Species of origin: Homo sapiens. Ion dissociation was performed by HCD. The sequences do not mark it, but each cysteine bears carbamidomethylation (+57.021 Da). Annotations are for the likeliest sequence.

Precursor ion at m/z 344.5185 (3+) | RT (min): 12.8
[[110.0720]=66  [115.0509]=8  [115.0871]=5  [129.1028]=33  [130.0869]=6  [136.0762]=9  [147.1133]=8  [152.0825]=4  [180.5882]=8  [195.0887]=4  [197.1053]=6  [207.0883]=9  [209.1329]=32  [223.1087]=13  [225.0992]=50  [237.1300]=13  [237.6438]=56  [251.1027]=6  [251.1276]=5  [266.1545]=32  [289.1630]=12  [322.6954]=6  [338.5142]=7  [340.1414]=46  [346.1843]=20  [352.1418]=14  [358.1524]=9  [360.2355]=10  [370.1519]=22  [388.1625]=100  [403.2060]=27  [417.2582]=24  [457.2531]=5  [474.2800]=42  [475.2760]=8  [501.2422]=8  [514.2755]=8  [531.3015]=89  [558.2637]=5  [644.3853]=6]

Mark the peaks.
  388.1625 b3
  531.3015 y6
  110.0720 H immonium
  237.6438 y5 2+
  225.0992 b2
  474.2800 y5
  129.1028 y1-H2O
  266.1545 y6 2+
  209.1329 y4 2+
  417.2582 y4
  370.1519 b3-H2O
  223.1087 internal SY-CO
  360.2355 y3
  136.0762 Y immonium
  207.0883 b2-H2O
  115.0509 internal GG
  147.1133 y1
  501.2422 b4
  514.2755 y6-NH3
  338.5142 p-H2O 3+
  644.3853 y7
  251.1027 internal SY
  130.0869 y1-NH3
  322.6954 y7 2+
  197.1053 a2
  251.1276 b4 2+
  558.2637 b5
  457.2531 y5-NH3

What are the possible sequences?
{"HSYLGGGGRK": "secure, 99%"}

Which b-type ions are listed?
b2, b3, b4 and b5.